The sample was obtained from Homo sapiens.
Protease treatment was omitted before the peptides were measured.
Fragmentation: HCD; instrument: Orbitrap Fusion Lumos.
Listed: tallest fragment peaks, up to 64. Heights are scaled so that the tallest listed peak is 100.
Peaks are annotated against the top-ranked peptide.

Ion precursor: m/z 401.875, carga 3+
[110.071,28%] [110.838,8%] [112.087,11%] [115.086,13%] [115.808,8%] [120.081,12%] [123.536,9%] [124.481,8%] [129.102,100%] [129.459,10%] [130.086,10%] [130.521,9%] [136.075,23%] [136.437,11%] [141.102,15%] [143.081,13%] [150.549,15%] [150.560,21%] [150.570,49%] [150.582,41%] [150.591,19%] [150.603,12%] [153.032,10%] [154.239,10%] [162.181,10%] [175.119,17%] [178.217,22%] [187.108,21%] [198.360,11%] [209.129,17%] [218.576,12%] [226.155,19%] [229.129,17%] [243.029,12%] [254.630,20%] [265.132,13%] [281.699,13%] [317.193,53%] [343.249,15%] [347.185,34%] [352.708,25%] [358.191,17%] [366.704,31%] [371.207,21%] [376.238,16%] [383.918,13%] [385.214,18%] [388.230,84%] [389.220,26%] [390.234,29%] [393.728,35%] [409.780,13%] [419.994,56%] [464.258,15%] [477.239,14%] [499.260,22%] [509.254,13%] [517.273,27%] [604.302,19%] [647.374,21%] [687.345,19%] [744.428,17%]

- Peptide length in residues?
  11 residues in total.

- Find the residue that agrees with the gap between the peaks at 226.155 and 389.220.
  The step is 163.065; tyrosine (Y) has residue mass 163.063 and matches it.

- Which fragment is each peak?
  388.230 (y4), 317.193 (y3), 517.273 (y5), 389.220 (b3), 136.075 (immonium Y), 499.260 (y5-H2O), 371.207 (b3-H2O), 687.345 (b6), 226.155 (b2), 604.302 (y6), 229.129 (y2-NH3), 209.129 (b2-NH3), 112.087 (immonium R-NH3)

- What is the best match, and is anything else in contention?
  KPYPNSEAARA
ID confidence: 99%

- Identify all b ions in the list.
  b2, b3 and b6.

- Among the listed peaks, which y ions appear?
  y3, y4, y5 and y6.

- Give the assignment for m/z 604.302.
  m/z 604.302 corresponds to y6, i.e. the last 6 residues (SEAARA), charge 1+.